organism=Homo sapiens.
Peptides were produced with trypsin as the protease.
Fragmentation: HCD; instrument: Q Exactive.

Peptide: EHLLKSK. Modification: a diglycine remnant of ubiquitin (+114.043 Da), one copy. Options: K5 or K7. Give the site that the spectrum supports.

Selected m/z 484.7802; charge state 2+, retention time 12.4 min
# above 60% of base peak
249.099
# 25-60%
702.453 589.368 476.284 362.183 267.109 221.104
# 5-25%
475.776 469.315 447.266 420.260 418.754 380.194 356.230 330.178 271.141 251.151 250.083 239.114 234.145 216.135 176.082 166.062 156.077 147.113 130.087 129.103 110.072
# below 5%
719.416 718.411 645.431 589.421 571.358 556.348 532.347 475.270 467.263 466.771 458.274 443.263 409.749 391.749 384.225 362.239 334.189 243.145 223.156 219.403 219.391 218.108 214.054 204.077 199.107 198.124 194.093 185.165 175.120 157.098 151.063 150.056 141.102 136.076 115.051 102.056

site: K5 | peptide: EHLLK[GG]SK. Checked against y1 at 147.113 and y2 at 234.145: K5 fits, no fit for K7.

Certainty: 0.99
Fragment assignments:
  102.056 a1
  110.072 Imm-H
  129.103 y1-H2O
  130.087 y1-NH3
  147.113 y1
  216.135 y2-H2O
  223.156 internal HL-CO
  234.145 y2
  239.114 a2
  249.099 b2-H2O
  251.151 internal HL
  267.109 b2
  330.178 internal K[GG]S
  356.230 internal LK[GG]
  362.183 b3-H2O
  380.194 b3
  420.260 y6++
  443.263 internal LK[GG]S
  458.274 y3-H2O
  469.315 internal LLK[GG]
  475.270 b4-H2O
  475.776 parent-H2O++
  476.284 y3
  556.348 internal LLK[GG]S
  571.358 y4-H2O
  589.368 y4
  702.453 y5